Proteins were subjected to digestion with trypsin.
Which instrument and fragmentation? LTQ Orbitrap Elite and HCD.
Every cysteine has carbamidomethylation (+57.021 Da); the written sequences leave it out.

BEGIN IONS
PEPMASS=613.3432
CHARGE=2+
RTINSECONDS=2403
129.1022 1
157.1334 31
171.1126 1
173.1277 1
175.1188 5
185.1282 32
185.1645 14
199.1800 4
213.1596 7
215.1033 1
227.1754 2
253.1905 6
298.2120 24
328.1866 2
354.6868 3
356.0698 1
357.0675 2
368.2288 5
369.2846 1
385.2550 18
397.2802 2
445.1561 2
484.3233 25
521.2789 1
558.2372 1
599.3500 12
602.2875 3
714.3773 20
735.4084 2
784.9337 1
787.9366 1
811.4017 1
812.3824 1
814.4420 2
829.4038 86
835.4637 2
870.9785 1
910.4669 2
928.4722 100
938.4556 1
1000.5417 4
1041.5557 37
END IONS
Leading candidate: ALIVDDDVPIR - 99%
Modified residues: none | Precursor mass error: +0.4 ppm | Matched intensity: 93% | Backbone bonds with an ion: 8 of 10 | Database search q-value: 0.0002
Identified fragments: {"175.12": "y1", "385.26": "y3", "484.32": "y4", "599.35": "y5", "714.38": "y6", "829.40": "y7", "928.47": "y8", "1041.56": "y9", "521.28": "y9(2+)", "185.13": "b2", "298.21": "b3", "397.28": "b4", "368.23": "y3-NH3", "812.38": "y7-NH3", "910.47": "y8-H2O", "157.13": "a2", "369.28": "a4", "185.16": "IV-CO internal", "199.18": "LI-CO internal", "213.16": "IV internal", "215.10": "VD internal", "227.18": "LI internal", "328.19": "IVD internal", "445.16": "VDDD internal"}